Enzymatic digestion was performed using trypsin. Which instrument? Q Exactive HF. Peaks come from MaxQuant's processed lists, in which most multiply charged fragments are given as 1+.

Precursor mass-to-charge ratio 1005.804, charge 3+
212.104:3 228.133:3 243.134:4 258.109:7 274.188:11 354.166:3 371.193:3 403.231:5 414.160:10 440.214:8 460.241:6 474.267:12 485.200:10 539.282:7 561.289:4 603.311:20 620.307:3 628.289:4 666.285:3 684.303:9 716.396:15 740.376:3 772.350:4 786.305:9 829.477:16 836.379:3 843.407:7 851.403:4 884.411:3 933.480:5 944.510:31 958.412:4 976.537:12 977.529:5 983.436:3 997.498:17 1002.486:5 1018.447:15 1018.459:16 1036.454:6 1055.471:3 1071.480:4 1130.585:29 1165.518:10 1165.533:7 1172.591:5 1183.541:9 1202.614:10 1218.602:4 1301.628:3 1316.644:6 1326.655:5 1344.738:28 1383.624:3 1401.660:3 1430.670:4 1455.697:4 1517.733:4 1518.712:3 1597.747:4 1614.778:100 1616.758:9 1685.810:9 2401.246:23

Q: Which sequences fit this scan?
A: QEIEGAGSYTFFAPSNDAWDLLEAEVR [0.99]

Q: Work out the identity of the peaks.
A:
243.13 → int. EI
258.11 → b2
274.19 → y2
354.17 → b3-NH3
371.19 → b3
403.23 → y3
414.16 → int. PSND
474.27 → y4
485.20 → int. PSNDA
603.31 → y5
628.29 → b6
716.40 → y6
772.35 → b8
829.48 → y7
843.41 → y15++
944.51 → y8
1018.45 → b10-H2O
1036.45 → b10
1130.59 → y9
1165.52 → b11-H2O
1183.54 → b11
1316.64 → y11
1383.62 → b13-H2O
1430.67 → y12
1517.73 → y13
1597.75 → y14-NH3
1614.78 → y14
1685.81 → y15

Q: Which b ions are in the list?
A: b2, b3, b6, b8, b10 and b11.

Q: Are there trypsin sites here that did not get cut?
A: Count: 0.

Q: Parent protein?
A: Periostin (postnb, A0A0R4IS83), residues 124 to 150.

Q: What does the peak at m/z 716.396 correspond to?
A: At m/z 716.396 the ion is y6, which denotes the last 6 residues (LEAEVR), charge 1+.